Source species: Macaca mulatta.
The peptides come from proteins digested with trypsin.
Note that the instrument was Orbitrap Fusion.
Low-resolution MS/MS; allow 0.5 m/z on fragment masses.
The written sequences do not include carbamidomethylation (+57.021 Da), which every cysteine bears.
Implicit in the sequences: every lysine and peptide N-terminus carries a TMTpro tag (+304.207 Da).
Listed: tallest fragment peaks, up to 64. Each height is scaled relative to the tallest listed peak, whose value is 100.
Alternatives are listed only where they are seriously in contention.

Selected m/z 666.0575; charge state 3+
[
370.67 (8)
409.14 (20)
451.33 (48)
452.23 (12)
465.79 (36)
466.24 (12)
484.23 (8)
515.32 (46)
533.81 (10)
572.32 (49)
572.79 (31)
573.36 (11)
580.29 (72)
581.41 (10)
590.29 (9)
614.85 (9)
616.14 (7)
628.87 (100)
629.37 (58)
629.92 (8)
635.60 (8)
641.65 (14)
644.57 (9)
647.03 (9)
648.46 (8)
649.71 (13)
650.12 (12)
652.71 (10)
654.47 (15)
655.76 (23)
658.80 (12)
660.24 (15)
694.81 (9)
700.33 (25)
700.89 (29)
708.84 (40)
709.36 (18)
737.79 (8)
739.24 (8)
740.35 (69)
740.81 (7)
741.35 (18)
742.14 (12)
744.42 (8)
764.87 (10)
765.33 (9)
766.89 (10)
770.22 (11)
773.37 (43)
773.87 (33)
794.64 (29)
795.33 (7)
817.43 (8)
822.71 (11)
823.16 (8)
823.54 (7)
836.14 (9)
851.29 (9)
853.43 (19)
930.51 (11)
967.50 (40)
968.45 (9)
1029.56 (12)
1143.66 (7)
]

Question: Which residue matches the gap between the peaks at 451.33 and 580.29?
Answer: The residue mass of glutamate (E) is 129.04, which matches the gap of 128.96.

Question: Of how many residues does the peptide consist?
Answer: 11 residues in total.

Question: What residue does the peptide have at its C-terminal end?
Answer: Lysine, written K.

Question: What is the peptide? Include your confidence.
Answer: HLYVLVNLCEK
Conf.: 99%

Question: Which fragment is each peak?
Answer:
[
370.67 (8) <y3^2>
409.14 (20) <b4^2>
451.33 (48) <y1>
452.23 (12) <y1+i>
465.79 (36) <b5^2>
466.24 (12) <?>
484.23 (8) <y5^2>
515.32 (46) <b6^2>
533.81 (10) <y6^2>
572.32 (49) <b7^2>
572.79 (31) <?>
573.36 (11) <?>
580.29 (72) <y2>
581.41 (10) <y2+i>
590.29 (9) <y7^2>
614.85 (9) <?>
616.14 (7) <?>
628.87 (100) <b8^2>
629.37 (58) <?>
629.92 (8) <?>
635.60 (8) <?>
641.65 (14) <?>
644.57 (9) <?>
647.03 (9) <?>
648.46 (8) <?>
649.71 (13) <?>
650.12 (12) <?>
652.71 (10) <?>
654.47 (15) <?>
655.76 (23) <?>
658.80 (12) <?>
660.24 (15) <p-H2O^3>
694.81 (9) <?>
700.33 (25) <?>
700.89 (29) <?>
708.84 (40) <b9^2>
709.36 (18) <?>
737.79 (8) <?>
739.24 (8) <?>
740.35 (69) <y3>
740.81 (7) <?>
741.35 (18) <?>
742.14 (12) <?>
744.42 (8) <?>
764.87 (10) <?>
765.33 (9) <?>
766.89 (10) <?>
770.22 (11) <?>
773.37 (43) <b10^2>
773.87 (33) <?>
794.64 (29) <?>
795.33 (7) <?>
817.43 (8) <b4>
822.71 (11) <?>
823.16 (8) <?>
823.54 (7) <?>
836.14 (9) <?>
851.29 (9) <?>
853.43 (19) <y4>
930.51 (11) <b5>
967.50 (40) <y5>
968.45 (9) <y5+i>
1029.56 (12) <b6>
1143.66 (7) <b7>
]

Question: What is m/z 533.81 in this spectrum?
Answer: The annotation at m/z 533.81 is y6^2, which stands for the last 6 residues (VNLCEK), charge 2+.

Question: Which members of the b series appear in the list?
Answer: b4, b5, b6, b7, b8, b9 and b10.